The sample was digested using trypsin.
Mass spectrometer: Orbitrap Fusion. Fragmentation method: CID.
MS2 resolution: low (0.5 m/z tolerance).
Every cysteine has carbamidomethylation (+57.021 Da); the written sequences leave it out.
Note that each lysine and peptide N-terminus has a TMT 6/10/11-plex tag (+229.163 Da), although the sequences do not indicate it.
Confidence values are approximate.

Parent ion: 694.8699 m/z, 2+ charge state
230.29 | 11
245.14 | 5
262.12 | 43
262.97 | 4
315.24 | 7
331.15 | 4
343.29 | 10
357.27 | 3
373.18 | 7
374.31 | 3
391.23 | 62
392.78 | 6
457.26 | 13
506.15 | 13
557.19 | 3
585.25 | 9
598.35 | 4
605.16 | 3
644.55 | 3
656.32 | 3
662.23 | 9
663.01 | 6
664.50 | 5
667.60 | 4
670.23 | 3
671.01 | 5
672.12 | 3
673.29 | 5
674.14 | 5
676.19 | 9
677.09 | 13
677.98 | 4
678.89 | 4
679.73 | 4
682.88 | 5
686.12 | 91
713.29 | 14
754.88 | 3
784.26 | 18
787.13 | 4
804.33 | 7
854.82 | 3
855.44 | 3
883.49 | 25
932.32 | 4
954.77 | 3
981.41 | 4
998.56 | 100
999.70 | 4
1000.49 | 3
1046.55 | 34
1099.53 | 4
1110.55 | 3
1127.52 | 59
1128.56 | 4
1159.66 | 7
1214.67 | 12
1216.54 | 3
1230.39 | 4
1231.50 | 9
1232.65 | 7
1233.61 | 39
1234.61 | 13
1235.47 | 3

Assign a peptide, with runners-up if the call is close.
LNQQAVDESR, probability 99%

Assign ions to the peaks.
| m/z | ion |
|---|---|
| 262.12 | y2 |
| 391.23 | y3 |
| 506.15 | y4 |
| 605.16 | y5 |
| 676.19 | y6 |
| 804.33 | y7 |
| 932.32 | y8 |
| 1046.55 | y9 |
| 343.29 | b1 |
| 457.26 | b2 |
| 585.25 | b3 |
| 713.29 | b4 |
| 784.26 | b5 |
| 883.49 | b6 |
| 998.56 | b7 |
| 1127.52 | b8 |
| 1214.67 | b9 |
| 245.14 | y2-NH3 |
| 373.18 | y3-H2O |
| 981.41 | b7-NH3 |
| 1110.55 | b8-NH3 |
| 315.24 | a1 |
| 557.19 | a3 |
| 1099.53 | a8 |
| 686.12 | precursor-H2O++ |
| 999.70 | b7 M+1 |
| 1128.56 | b8 M+1 |

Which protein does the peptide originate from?
E3 ubiquitin-protein ligase HERC2 (PAPYR_6903, A0ABQ8UH86), residues 1767 to 1776.

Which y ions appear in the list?
y2, y3, y4, y5, y6, y7, y8 and y9.

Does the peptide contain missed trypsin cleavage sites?
Missed cleavages: none.